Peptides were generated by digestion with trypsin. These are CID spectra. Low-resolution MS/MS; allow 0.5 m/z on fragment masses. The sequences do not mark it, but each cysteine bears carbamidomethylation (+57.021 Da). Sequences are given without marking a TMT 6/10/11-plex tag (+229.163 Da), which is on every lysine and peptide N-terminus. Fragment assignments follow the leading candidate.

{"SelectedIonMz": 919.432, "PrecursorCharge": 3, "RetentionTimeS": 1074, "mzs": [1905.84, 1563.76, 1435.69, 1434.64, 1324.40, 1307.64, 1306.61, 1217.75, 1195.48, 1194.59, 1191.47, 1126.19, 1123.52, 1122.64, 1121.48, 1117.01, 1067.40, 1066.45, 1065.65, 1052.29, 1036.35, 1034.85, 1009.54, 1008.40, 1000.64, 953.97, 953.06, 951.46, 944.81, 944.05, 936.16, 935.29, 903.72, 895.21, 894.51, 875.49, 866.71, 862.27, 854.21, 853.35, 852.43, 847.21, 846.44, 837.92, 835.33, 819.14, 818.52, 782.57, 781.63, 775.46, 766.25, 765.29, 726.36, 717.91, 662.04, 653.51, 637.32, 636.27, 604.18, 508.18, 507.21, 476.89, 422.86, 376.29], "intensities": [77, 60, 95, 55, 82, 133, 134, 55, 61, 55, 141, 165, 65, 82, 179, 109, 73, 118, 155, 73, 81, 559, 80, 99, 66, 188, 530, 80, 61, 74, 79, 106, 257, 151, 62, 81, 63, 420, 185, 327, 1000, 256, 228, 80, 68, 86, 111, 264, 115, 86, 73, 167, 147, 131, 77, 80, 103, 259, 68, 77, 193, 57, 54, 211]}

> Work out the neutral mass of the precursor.
With 1.00728 as the proton mass, (m/z − 1.00728) × 3 = 2755.274 Da.

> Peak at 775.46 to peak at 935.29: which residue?
A difference of 159.83 is observed; it matches cysteine (C) with carbamidomethylation, residue mass 160.03.

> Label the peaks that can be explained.
m/z 376.29: y_1
m/z 507.21: y_2
m/z 508.18: y_2+i
m/z 604.18: b_4
m/z 636.27: y_3
m/z 637.32: y_3+i
m/z 662.04: y_10^2
m/z 717.91: b_12^2
m/z 765.29: y_4
m/z 766.25: y_4+i
m/z 775.46: b_6
m/z 818.52: y_13^2
m/z 835.33: y_5-NH3
m/z 846.44: b_14^2
m/z 852.43: y_5
m/z 853.35: y_5+i
m/z 862.27: y_14^2
m/z 894.51: b_16-H2O^2
m/z 903.72: b_16^2
m/z 935.29: b_7
m/z 936.16: b_7+i
m/z 944.05: b_17-H2O^2
m/z 951.46: y_6
m/z 953.06: b_17^2
m/z 1008.40: y_7
m/z 1009.54: y_7+i
m/z 1065.65: y_8
m/z 1121.48: b_9
m/z 1122.64: b_9+i
m/z 1194.59: y_9
m/z 1306.61: b_11
m/z 1307.64: b_11+i
m/z 1434.64: b_12

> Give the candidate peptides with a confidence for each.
{"AGDMGNCVSGQQQEGGVSEEMK": "99%"}

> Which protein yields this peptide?
Raftlin (RFTN1, Q14699), residues 488 to 509.

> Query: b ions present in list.
b4, b6, b7, b9, b11, b12, b14, b16 and b17.